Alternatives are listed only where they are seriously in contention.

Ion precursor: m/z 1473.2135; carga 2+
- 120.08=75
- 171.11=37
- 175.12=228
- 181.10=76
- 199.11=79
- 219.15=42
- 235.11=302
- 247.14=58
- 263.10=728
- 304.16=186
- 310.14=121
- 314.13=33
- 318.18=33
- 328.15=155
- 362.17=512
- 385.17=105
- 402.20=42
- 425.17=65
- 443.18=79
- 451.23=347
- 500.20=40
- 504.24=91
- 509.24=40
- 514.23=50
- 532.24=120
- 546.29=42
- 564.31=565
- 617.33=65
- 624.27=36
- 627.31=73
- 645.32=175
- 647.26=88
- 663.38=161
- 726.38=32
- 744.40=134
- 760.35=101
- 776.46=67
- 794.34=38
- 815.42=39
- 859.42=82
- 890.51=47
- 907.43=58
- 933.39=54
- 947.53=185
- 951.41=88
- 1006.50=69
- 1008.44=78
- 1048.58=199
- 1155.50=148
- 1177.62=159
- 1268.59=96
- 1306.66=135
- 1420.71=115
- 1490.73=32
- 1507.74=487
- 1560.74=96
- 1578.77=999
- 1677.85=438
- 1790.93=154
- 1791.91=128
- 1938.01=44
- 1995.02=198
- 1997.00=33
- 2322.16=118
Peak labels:
ion	m/z
y14	1578.77
b2	263.10
y4	564.31
b3	362.17
y13	1507.74
y15	1677.85
y3	451.23
a2	235.11
y1	175.12
y9	1048.58
y18	1995.02
y2	304.16
y8	947.53
int PTEGFL	645.32
y5	663.38
y10	1177.62
int PTE	328.15
y16	1790.93
b10	1155.50
y11	1306.66
int PTE-H2O	310.14
int PTEGF	532.24
y21	2322.16
y12	1420.71
int PTEG	385.17
b11	1268.59
b8	951.41
int DPTE	443.18
int PT	199.11
b9	1008.44
int PT-H2O	181.10
imm. F	120.08
y6	776.46
int FV	247.14
b8-H2O	933.39
y7	890.51
y17	1938.01
int FV-CO	219.15
b4	509.24
int VA	171.11
b5	624.27
int DPT	314.13
int GFL	318.18
y13-NH3	1490.73
Proposed peptide: DFVFDPTEGFLVASNEETGNLVLFER (confidence 99%)
Modifications: none
Theoretical neutral mass: 2944.4131 Da
Mass error: -0.2 ppm
Matched intensity: 86%
Backbone bonds with an ion: 22 of 25
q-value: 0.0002
Taxon: Bacillus subtilis
Order taken from the database: D1-F2, P6-E8

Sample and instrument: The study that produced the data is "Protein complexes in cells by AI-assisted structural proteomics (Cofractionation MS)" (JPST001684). This one is from Bacillus subtilis subsp. subtilis str. 168. Sample conditions: strain: 168. The digesting enzyme was trypsin. These spectra were measured on Q Exactive.